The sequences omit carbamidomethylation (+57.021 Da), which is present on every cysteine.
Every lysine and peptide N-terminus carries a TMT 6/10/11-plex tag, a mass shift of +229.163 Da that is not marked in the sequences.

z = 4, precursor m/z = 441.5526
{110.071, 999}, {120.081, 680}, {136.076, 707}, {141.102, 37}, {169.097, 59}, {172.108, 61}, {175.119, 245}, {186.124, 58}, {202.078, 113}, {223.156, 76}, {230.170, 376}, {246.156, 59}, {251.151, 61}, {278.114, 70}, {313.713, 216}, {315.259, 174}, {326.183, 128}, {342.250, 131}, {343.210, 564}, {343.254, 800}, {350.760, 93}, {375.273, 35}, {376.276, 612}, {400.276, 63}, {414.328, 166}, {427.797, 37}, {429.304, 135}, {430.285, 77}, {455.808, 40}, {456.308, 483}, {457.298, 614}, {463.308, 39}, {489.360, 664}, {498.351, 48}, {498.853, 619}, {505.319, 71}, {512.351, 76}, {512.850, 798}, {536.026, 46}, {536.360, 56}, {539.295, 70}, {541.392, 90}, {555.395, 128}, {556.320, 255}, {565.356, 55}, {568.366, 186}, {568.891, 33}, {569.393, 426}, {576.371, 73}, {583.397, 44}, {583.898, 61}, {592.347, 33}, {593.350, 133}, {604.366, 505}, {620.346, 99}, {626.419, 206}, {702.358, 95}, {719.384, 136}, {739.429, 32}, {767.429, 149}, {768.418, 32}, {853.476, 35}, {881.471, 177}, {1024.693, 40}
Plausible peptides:
- LKPGGIIHLK, probability 99%
Error: +0.7 ppm | Measured neutral mass: 1762.181 Da | Specificity: one end was not made by the enzyme
Fragment ions:
- 110.071: imm. H
- 223.156: internal IH-CO
- 230.170: whole tag
- 251.151: internal IH
- 313.713: y3++
- 315.259: a1
- 342.250: b2-NH3++
- 343.254: b1
- 350.760: b2++
- 376.276: y1
- 427.797: b4++
- 456.308: b5++
- 463.308: b9+++
- 489.360: y2
- 512.850: b6++
- 569.393: b7++
- 626.419: y3
- 1024.693: b6

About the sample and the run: Organism(s): Chryseobacterium sp. P567. Sample details: strain: WX1; material: cells; time: 24 h; medium: doxycycline degradation medium. Digestion enzyme: trypsin. Mass spectrometer: Orbitrap Exploris 480. Fragmentation method: HCD.